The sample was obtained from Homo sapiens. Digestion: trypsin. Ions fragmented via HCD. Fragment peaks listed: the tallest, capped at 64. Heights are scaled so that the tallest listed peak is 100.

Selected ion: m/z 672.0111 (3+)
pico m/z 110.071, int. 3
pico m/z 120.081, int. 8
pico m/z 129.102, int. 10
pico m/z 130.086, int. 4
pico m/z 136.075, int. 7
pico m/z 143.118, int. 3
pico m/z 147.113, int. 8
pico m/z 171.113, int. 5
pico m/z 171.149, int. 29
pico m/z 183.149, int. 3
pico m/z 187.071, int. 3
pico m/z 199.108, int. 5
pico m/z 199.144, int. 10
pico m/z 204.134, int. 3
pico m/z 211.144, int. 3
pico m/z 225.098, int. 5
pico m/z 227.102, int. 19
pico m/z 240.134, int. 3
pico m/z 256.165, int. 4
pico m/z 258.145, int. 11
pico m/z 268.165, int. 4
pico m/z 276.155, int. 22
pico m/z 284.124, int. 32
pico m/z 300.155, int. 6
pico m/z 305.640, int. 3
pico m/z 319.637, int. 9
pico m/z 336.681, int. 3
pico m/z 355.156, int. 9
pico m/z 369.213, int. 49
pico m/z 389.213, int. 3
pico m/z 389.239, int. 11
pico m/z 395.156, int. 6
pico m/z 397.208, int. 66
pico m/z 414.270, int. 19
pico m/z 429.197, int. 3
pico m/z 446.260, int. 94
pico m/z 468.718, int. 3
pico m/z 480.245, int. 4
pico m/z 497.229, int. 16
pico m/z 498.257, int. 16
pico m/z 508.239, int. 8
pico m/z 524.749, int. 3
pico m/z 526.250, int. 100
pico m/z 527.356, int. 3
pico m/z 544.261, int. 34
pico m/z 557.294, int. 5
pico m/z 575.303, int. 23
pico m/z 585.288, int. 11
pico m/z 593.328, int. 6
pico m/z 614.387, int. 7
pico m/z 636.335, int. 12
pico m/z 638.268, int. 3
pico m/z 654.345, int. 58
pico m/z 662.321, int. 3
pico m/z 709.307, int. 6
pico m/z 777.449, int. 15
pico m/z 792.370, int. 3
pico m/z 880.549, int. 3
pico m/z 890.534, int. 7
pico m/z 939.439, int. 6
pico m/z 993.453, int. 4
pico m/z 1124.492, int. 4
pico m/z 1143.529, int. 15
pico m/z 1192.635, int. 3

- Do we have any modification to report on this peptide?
  No, none.

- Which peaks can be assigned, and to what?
  147.113 y(1) +K, 414.270 y(4) +PGL, 527.356 y(5) +L, 614.387 y(6) +S, 777.449 y(7) +Y, 890.534 y(8) +I, 1192.635 y(11) +NGM, 225.098 b(2) +SH, 638.268 b(5) +EFH, 319.637 b(5)^2, 709.307 b(6) +A, 355.156 b(6)^2, 468.718 b(8)^2 +IN, 993.453 b(9) +G, 497.229 b(9)^2, 1124.492 b(10) +M, 129.102 y(1)-H2O, 130.086 y(1)-NH3, 792.370 b(14)-NH3^2, 110.071 Imm-H, 120.081 Imm-F, 136.075 Imm-Y

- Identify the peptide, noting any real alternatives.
  SHEFHAINGMIYSLPGLK, high

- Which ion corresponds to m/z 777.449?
  m/z 777.449 is assigned as y(7), that is, the last 7 residues (YSLPGLK), charge 1+.

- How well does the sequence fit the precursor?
  Against the calculated m/z of 672.0120, the error is -1.4 ppm.

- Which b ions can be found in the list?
  b2, b5, b6, b8, b9 and b10.